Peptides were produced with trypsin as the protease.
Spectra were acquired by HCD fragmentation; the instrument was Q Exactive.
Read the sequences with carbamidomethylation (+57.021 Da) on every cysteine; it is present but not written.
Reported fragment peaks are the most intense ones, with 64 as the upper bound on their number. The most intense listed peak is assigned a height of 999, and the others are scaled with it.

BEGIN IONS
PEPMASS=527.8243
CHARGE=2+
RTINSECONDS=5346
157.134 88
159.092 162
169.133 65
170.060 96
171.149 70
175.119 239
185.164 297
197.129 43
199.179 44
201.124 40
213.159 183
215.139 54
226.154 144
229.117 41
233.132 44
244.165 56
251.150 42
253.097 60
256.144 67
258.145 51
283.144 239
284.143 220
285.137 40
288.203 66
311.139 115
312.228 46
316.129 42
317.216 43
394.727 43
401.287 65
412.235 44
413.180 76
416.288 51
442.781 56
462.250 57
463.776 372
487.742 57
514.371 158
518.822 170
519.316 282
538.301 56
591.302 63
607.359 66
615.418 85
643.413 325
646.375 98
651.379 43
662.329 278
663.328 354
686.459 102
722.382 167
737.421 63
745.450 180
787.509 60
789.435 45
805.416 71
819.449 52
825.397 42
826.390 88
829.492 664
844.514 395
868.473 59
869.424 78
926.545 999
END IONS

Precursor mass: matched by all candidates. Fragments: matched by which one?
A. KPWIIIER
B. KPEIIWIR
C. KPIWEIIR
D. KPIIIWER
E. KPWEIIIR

Option: E; peptide: KPWEIIIR. Looking at matched b and y ions, we get 7 for A, 6 for B, 7 for C, 5 for D and 10 for E.

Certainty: firm
Explained peaks:
| m/z | ion |
|---|---|
| 175.119 | y1 |
| 288.203 | y2 |
| 401.287 | y3 |
| 514.371 | y4 |
| 643.413 | y5 |
| 829.492 | y6 |
| 926.545 | y7 |
| 463.776 | y7^2 |
| 226.154 | b2 |
| 412.235 | b3 |
| 518.822 | p-18^2 |
| 316.129 | int WE |
| 413.180 | int PWE |
| 159.092 | immonium W |